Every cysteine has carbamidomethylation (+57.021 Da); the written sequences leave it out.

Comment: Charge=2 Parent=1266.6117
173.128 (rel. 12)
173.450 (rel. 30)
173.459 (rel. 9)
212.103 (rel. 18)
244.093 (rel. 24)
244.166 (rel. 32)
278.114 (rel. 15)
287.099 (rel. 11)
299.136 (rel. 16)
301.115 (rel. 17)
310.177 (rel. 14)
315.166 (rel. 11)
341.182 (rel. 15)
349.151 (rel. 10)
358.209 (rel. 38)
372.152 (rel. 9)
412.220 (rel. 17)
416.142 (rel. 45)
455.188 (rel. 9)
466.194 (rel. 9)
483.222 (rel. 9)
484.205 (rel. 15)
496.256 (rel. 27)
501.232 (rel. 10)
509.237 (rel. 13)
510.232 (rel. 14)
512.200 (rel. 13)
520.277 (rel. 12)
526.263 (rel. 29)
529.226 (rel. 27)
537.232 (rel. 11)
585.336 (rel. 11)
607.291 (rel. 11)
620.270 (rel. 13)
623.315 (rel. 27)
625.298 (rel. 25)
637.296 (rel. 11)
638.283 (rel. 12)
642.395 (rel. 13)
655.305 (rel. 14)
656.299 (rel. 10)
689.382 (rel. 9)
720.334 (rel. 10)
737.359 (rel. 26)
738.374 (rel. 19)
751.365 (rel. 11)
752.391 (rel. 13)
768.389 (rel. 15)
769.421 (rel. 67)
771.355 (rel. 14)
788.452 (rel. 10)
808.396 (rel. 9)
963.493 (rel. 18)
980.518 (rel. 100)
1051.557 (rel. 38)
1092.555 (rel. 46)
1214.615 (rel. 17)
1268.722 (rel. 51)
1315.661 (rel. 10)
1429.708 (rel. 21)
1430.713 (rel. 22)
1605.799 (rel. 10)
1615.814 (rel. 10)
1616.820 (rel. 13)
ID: SLNEGATLMSVNTYAPNPSNINPK
Posterior probability: 0.90
PTMs: none
Formula: C108H174N30O38S
Intensity explained: 51%
Protein: SH3b domain-containing protein (HMPREF0397_0745, D5RC10)
Position in protein: 153-176
Species: Fusobacterium nucleatum
Order not fixed by the main ion series: S1-N3, E4-G5, A6-M9, S10-V11, P16-N17, P18-S19, N20-I21, P23-K24
Fragment annotation: 173.13 a2, 244.17 y2, 299.14 int. NPS, 301.12 int. NEG, 315.17 b3, 341.18 y3-NH3, 358.21 y3, 372.15 int. NEGA, 412.22 int. PSNI, 483.22 b5-H2O, 484.21 b5-NH3, 501.23 b5, 510.23 int. PNPSN, 526.26 int. PSNIN, 585.34 y5, 623.32 int. PNPSNI, 655.31 b7-H2O, 752.39 y7-NH3, 768.39 b8-H2O, 769.42 y7, 963.49 y9-NH3, 980.52 y9, 1051.56 y10, 1214.62 y11, 1315.66 y12, 1429.71 y13, 1430.71 y13 13C, 1615.81 y15, 1616.82 y15 13C

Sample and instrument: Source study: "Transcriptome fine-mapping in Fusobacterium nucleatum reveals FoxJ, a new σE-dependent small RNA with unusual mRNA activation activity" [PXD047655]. The sample was taken from Fusobacterium nucleatum subsp. nucleatum ATCC 23726. Recorded for this sample: strain: ATCC 23726; material: cells; genome: NZ_CP028109.1. The protease here was trypsin. Tandem mass spectra were obtained on Orbitrap Fusion by means of HCD fragmentation.